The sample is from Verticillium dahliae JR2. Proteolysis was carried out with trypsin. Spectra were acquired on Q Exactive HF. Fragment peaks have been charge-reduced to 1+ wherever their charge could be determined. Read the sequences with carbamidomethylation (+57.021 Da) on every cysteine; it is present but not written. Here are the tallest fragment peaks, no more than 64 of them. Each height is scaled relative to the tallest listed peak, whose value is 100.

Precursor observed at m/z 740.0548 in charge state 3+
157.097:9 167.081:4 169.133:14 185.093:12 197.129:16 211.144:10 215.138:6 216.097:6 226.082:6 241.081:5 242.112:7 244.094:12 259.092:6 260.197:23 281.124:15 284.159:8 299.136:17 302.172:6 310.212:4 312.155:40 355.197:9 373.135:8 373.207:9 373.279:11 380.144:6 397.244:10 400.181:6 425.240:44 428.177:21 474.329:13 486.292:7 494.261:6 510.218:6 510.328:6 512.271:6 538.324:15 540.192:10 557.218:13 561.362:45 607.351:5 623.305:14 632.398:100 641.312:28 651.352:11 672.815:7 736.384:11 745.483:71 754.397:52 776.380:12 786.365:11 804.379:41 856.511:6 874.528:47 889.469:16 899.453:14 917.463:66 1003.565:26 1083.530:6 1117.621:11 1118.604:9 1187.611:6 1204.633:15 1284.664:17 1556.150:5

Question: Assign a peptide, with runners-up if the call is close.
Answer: IPVDLSEYPSNEEIASTLLK
Match probability: 99%
Other possibilities: none in contention

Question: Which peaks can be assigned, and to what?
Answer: 157.097 int. PS-CO | 167.081 int. PS-H2O | 169.133 int. PV-CO | 185.093 int. PS | 197.129 int. PV | 211.144 b2 | 215.138 int. TL | 216.097 int. NE-CO | 226.082 int. NE-H2O | 241.081 int. EE-H2O | 244.094 int. NE | 259.092 int. EE | 260.197 y2 | 281.124 int. PSN-H2O | 284.159 int. STL-H2O | 299.136 int. PSN | 302.172 int. STL | 310.212 b3 | 312.155 int. PVD | 373.135 int. NEE | 373.207 int. IAST | 373.279 y3 | 380.144 int. SEY | 397.244 a4 | 425.240 b4 | 428.177 int. PSNE | 474.329 y4 | 510.328 a5 | 512.271 int. PVDLS | 538.324 b5 | 557.218 int. PSNEE | 561.362 y5 | 607.351 b6-H2O | 632.398 y6 | 641.312 int. PVDLSE | 651.352 y12^2+ | 736.384 b7-H2O | 745.483 y7 | 754.397 b7 | 856.511 y8-H2O | 874.528 y8 | 889.469 a8 | 899.453 b8-H2O | 917.463 b8 | 1003.565 y9 | 1083.530 b10-H2O | 1117.621 y10 | 1187.611 y11-NH3 | 1204.633 y11 | 1284.664 y12-NH3

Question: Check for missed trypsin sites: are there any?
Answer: Count: 0.

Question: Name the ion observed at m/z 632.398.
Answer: That's y6 at m/z 632.398, in other words the last 6 residues (ASTLLK), charge 1+.

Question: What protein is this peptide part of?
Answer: ATP citrate synthase (VDGE_06973, A0A444SB98), residues 211 to 230; number of other genes with the same peptide: 1.

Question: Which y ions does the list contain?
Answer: y2, y3, y4, y5, y6, y7, y8, y9, y10, y11 and y12.